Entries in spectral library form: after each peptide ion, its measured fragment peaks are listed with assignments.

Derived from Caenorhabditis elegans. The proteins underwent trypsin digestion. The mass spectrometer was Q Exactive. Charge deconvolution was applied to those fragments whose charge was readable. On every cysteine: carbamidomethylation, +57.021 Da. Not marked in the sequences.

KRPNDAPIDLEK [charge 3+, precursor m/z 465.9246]
143.118 27
147.113 86 y1
155.082 20
159.076 24
171.113 38
175.107 20
175.120 40
185.165 15
187.144 30
189.087 22
202.082 23
226.119 29
258.145 39 y2-H2O
276.156 42 y2
306.166 17 b5++
310.176 27
326.171 26 int PID
365.716 26
416.239 30
436.232 18
457.756 19
472.288 36
493.252 23
503.296 25
504.267 67 y4
549.268 88
588.341 44
594.300 76 b5-NH3
617.341 51
648.332 63
654.367 18 a6
673.357 28
682.363 15 b6
714.399 100
714.404 37 y6
730.428 77
761.419 30
785.420 18
817.343 59
865.393 20
Conf.: 0.99

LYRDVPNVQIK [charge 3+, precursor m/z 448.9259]
147.113 24 y1
149.023 99
152.056 100
159.092 7
166.061 8
167.034 6
167.055 8
173.128 28
175.118 25
212.102 15
232.140 18
237.135 14
260.196 11 y2
274.645 22 b4++
288.204 6
290.150 5
304.162 4
311.173 6 int VPN
349.714 11 y6++
361.026 48
363.023 68
370.245 10 y3-H2O
392.690 11
417.245 18
485.280 4
487.322 5 y4
488.280 21
506.276 5
537.260 5
548.281 57 b4
582.336 10
601.368 22 y5
616.344 8 y10++
619.354 57 a5
647.349 44 b5
669.329 4
695.343 7
698.420 19 y6
699.435 10
858.447 4 b7
Conf.: 0.99

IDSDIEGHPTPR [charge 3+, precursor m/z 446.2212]
147.113 3
149.045 7
167.055 9
168.055 4
175.071 5 int DS-CO
175.119 4 y1
183.112 11
185.055 5 int DS-H2O
195.088 6 int GH
201.123 22 a2
203.066 7 int DS
229.118 17 b2
235.144 4
272.171 11 y2
300.083 11 int DSD-H2O
316.149 4 b3
318.093 15 int DSD
342.017 11
359.028 26
360.028 100
373.215 6 y3
403.181 3
426.244 4
430.089 9
452.261 7 y4-H2O
470.272 73 y4
607.330 16 y5
611.277 6
630.347 5
639.268 4
664.351 43 y6
726.302 6
754.295 5
775.378 10 y7-H2O
793.393 46 y7
906.478 26 y8
1021.505 11 y9
1108.537 25 y10
1205.549 12 y11-H2O
1223.563 29 y11
Conf.: 0.99

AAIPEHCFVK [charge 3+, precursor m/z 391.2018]
143.082 6 b2
143.118 4
147.113 17 y1
149.023 100
157.134 9
167.034 16
167.093 8
175.119 8
187.107 3
187.144 3
199.107 10
199.181 6
227.102 9
258.144 3
267.149 15
276.156 4
279.159 3
289.191 5
298.096 3
303.177 8
308.172 8
322.135 4
345.672 4 y5++
373.208 14
385.255 3
402.246 3
415.184 3
446.272 6
487.251 10
544.232 3 int HCFV
553.276 6 y4
554.239 5
634.322 11
667.324 9
671.257 5 int PEHCF
690.339 14 y5
761.392 12
770.325 4 int PEHCFV
819.380 9 y6
916.433 46 y7
Conf.: 0.99